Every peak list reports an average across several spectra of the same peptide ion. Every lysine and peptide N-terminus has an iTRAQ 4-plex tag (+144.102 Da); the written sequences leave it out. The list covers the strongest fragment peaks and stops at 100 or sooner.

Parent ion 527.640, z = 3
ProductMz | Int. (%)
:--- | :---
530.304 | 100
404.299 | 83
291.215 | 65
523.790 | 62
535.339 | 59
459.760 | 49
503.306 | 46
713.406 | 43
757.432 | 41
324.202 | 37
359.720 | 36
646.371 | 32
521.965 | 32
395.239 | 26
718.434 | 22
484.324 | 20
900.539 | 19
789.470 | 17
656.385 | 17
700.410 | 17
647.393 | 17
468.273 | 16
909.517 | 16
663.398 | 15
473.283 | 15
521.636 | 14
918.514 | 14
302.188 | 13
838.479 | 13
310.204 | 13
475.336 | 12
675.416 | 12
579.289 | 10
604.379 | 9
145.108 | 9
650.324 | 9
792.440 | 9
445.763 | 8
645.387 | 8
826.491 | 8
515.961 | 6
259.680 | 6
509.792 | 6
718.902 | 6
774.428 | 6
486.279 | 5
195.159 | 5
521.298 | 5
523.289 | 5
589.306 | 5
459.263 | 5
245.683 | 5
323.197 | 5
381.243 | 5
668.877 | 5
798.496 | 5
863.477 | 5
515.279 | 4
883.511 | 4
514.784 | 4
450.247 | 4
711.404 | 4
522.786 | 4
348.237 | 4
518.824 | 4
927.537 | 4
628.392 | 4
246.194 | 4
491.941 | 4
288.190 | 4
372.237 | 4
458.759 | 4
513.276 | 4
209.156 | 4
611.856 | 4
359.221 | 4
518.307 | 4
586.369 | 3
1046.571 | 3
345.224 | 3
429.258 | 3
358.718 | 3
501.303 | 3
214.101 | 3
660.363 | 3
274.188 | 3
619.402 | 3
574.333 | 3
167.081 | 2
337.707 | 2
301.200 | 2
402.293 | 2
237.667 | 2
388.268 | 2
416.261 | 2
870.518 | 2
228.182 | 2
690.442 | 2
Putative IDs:
1. KTEAAEQMLK - firm
Modifications: only the fixed ones
Calculated mass: 1579.8969 Da
Matched intensity: 51%
Bond coverage: 9 of 9
Marked peaks: 145.108 is whole tag, 209.156 is b1 2+, 259.680 is b2 2+, 274.188 is y1-NH3, 291.215 is y1, 324.202 is b3 2+, 359.720 is b4 2+, 395.239 is b5 2+, 404.299 is y2, 458.759 is y7-H2O 2+, 459.760 is b6 2+, 514.784 is b7-H2O 2+, 515.279 is b7-NH3 2+, 518.307 is y3-NH3, 521.636 is precursor-H2O 3+, 521.965 is precursor-NH3 3+, 523.790 is b7 2+, 535.339 is y3, 589.306 is b8 2+, 619.402 is a3, 645.387 is y4-H2O, 646.371 is y4-NH3, 647.393 is b3, 663.398 is y4, 690.442 is a4, 718.434 is b4, 774.428 is y5-H2O, 789.470 is b5, 792.440 is y5, 863.477 is y6, 918.514 is b6, 1046.571 is b7

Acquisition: The sample was taken from Plasmodium falciparum. Fragmentation method: HCD.